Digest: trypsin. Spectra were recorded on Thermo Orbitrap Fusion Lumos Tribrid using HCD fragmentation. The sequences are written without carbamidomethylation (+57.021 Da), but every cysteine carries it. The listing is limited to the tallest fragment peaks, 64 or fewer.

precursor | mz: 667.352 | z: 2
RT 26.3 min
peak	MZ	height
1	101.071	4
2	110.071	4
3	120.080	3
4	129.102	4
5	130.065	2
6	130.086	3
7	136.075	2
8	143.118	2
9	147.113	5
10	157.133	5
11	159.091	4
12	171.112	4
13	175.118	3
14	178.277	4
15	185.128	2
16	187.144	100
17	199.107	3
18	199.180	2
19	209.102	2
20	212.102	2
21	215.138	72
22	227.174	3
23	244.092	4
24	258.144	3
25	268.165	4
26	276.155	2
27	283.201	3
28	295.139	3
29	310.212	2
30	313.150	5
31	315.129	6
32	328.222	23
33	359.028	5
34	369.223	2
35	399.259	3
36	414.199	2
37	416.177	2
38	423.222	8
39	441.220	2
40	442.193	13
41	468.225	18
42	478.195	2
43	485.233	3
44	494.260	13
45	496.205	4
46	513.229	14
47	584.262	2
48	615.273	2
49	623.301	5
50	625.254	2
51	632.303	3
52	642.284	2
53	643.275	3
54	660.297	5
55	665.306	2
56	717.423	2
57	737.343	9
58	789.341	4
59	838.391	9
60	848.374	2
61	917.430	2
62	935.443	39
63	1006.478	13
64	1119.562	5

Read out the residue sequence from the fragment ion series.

The 2+ precursor at m/z 667.352 corresponds to a neutral mass of 1332.689 Da.

y fragments, read from the C-terminus, starting with one water and one proton (19.018):
y1 147.113: +128.095 = K
y2 276.155: +129.042 = E
y3 423.222: +147.067 = F
y4 494.260: +71.038 = A
y5 623.301: +129.041 = E
y6 737.343: +114.042 = N
y7 838.391: +101.048 = T
y8 935.443: +97.052 = P
y9 1006.478: +71.035 = A
y10 1119.562: +113.084 = L/I
End of the y ladder to MH+: 214.13 = a gap that fits L/I + T (order open)

Stepping through the b ions from the N-terminus, beginning from a proton (1.007):
b2 215.138: +214.131 = a gap that fits L/I + T (order open)
b3 328.222: +113.084 = L/I
b4 399.259: +71.037 = A

Partial sequence: <214.131>LAPTNEAFEK. Each L may be isoleucine.

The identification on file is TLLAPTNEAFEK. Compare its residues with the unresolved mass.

Gap 214.131 -> TL (214.132)
Total: 1332.693 Da calculated, 1332.689 Da from the precursor.

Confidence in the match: 99%
Labelled peaks: y1 at 147.11, y2 at 276.16, y3 at 423.22, y4 at 494.26, y5 at 623.30, y6 at 737.34, y7 at 838.39, y8 at 935.44, y8^2 at 468.23, y9 at 1006.48, y10 at 1119.56, b2 at 215.14, b3 at 328.22, b4 at 399.26, y1-H2O at 129.10, y1-NH3 at 130.09, y2-H2O at 258.14, y8-H2O at 917.43, b3-H2O at 310.21, a2 at 187.14, int(LA-CO) at 157.13, int(PT-CO) at 171.11, int(LA) at 185.13, int(PT) at 199.11, int(LL-CO) at 199.18, int(LL) at 227.17, int(NE) at 244.09, int(PTN-H2O) at 295.14, int(PTN) at 313.15, int(NEA) at 315.13, int(TNEA) at 416.18, int(PTNE) at 442.19, int(PTNEA) at 513.23, int(PTNEAF) at 660.30, immonium F at 120.08